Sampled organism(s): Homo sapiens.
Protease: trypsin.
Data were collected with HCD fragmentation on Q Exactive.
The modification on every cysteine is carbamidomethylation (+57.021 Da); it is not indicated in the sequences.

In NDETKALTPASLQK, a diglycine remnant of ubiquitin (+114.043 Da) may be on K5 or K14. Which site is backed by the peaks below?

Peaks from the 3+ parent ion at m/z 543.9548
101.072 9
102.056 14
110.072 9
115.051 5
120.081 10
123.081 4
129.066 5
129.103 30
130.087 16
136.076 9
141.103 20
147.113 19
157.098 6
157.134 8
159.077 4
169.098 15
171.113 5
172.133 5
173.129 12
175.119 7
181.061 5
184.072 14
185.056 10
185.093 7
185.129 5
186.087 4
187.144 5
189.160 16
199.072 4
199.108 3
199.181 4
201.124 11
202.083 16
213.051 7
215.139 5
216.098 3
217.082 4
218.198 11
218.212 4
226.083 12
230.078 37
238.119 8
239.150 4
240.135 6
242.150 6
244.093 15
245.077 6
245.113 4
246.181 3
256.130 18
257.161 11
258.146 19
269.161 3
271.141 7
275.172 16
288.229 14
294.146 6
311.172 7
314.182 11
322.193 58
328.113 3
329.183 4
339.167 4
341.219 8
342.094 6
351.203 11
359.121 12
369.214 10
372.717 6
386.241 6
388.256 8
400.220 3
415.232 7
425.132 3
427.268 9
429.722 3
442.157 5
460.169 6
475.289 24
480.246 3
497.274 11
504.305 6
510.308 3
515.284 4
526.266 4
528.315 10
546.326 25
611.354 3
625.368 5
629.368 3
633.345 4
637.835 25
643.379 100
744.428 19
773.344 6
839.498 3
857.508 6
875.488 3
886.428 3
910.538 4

The assignment to K5 agrees with y6++ at 322.193, y5 at 546.326 and y6 at 643.379, while the assignment to K14 does not. The modification sits at K5, so the peptide is NDETK[GG]ALTPASLQK.

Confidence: confident
Assignments:
101.072: imm(Q)
102.056: imm(E)
129.103: y1-H2O
130.087: y1-NH3
141.103: int PA-CO
147.113: y1
157.134: int AL-CO
159.077: int AS
169.098: int PA
171.113: int TP-CO
173.129: int SL-CO
185.129: int AL
187.144: int LT-CO
199.108: int TP
201.124: int SL
202.083: a2
213.051: b2-NH3
215.139: int LT
217.082: int DE-CO
230.078: b2
238.119: int PAS-H2O
242.150: int LQ
245.077: int DE
256.130: int PAS
257.161: y2-H2O
258.146: y2-NH3
275.172: y2
311.172: int SLQ-H2O
314.182: int K[GG]A
322.193: y6++
329.183: int SLQ
342.094: b3-NH3
359.121: b3
369.214: int PASL
372.717: y7++
388.256: y3
400.220: int ASLQ
415.232: int TK[GG]A
427.268: int K[GG]AL
442.157: b4-H2O
460.169: b4
475.289: y4
497.274: int PASLQ
528.315: y5-H2O
546.326: y5
625.368: y6-H2O
643.379: y6
744.428: y7
773.344: b6
839.498: y8-H2O
857.508: y8
886.428: b7
910.538: y9-H2O